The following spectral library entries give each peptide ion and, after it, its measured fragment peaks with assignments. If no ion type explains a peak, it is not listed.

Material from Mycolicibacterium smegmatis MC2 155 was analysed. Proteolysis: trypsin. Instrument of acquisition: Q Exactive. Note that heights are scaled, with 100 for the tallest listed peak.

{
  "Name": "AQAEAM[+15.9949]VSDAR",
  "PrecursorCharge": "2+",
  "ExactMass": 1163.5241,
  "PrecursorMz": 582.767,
  "MZ": [84.045, 101.071, 102.055, 158.092, 172.107, 173.092, 175.119, 183.076, 187.072, 191.083, 200.103, 201.087, 219.079, 246.155, 271.140, 272.124, 361.182, 383.153, 448.215, 547.285, 630.319, 694.321, 701.354, 765.357, 830.401, 894.392, 901.435, 965.434],
  "y": [17, 10, 10, 8, 10, 11, 30, 54, 5, 5, 96, 13, 5, 100, 25, 7, 6, 5, 15, 21, 12, 10, 38, 21, 25, 11, 63, 28],
  "label": ["E-H2O immonium", "Q immonium", "E immonium", "y1-NH3", "a2", "AE-CO internal", "y1", "b2-NH3", "DA internal", "AM[+15.9949]-CO internal", "b2", "AE internal", "AM[+15.9949] internal", "y2", "b3", "AEA internal", "y3", "b4-NH3", "y4", "y5", "y6-CH4SO", "y6", "y7-CH4SO", "y7", "y8-CH4SO", "y8", "y9-CH4SO", "y9"]
}
Est. probability: 99%

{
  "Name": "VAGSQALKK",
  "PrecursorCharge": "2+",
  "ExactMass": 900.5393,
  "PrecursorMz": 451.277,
  "MZ": [72.081, 84.045, 84.081, 86.097, 101.071, 117.067, 129.066, 129.102, 130.086, 143.118, 145.060, 147.113, 171.113, 198.087, 216.097, 228.133, 242.185, 255.108, 257.196, 273.119, 275.208, 287.134, 337.712, 344.156, 366.225, 388.288, 392.734, 401.743, 459.328, 674.410, 731.437, 802.472],
  "y": [100, 4, 17, 6, 6, 1, 2, 23, 8, 46, 2, 9, 25, 1, 3, 3, 3, 2, 2, 6, 9, 3, 1, 9, 6, 3, 2, 13, 5, 2, 17, 10],
  "label": ["V immonium", "Q-NH3 immonium", "K-NH3 immonium", "L/I immonium", "Q immonium", "GS-CO internal", "AG internal", "y1-H2O", "y1-NH3", "a2", "GS internal", "y1", "b2", "SQ-H2O internal", "SQ internal", "b3", "LK internal", "GSQ-H2O internal", "y2-H2O", "GSQ internal", "y2", "SQA internal", "y6²⁺", "AGSQ internal", "y7²⁺", "y3", "y8-H2O²⁺", "y8²⁺", "y4", "y6", "y7", "y8"]
}
Est. probability: 99%

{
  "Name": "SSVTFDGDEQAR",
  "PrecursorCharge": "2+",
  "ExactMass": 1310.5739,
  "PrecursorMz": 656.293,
  "MZ": [101.071, 102.055, 120.081, 147.076, 158.092, 175.072, 175.119, 246.156, 256.128, 357.176, 374.215, 503.256, 675.305, 790.329, 937.399, 1038.447],
  "y": [17, 43, 71, 27, 21, 35, 89, 16, 57, 25, 19, 56, 100, 83, 67, 78],
  "label": ["Q immonium", "E immonium", "F immonium", "a2", "y1-NH3", "b2", "y1", "y2", "b3-H2O", "b4-H2O", "y3", "y4", "y6", "y7", "y8", "y9"]
}
Est. probability: 99%

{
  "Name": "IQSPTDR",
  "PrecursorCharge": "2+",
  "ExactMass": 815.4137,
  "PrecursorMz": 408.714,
  "MZ": [60.045, 70.066, 74.061, 84.045, 86.097, 101.071, 112.087, 158.092, 175.119, 225.123, 242.149, 244.626, 343.165, 488.247, 575.276, 686.310, 703.333],
  "y": [4, 34, 15, 12, 100, 9, 6, 4, 26, 4, 7, 3, 4, 7, 11, 3, 2],
  "label": ["S immonium", "P immonium", "T immonium", "Q-NH3 immonium", "L/I immonium", "Q immonium", "R-NH3 immonium", "y1-NH3", "y1", "b2-NH3", "b2", "y4²⁺", "y6-H2O²⁺", "y4", "y5", "y6-NH3", "y6"]
}
Est. probability: 85%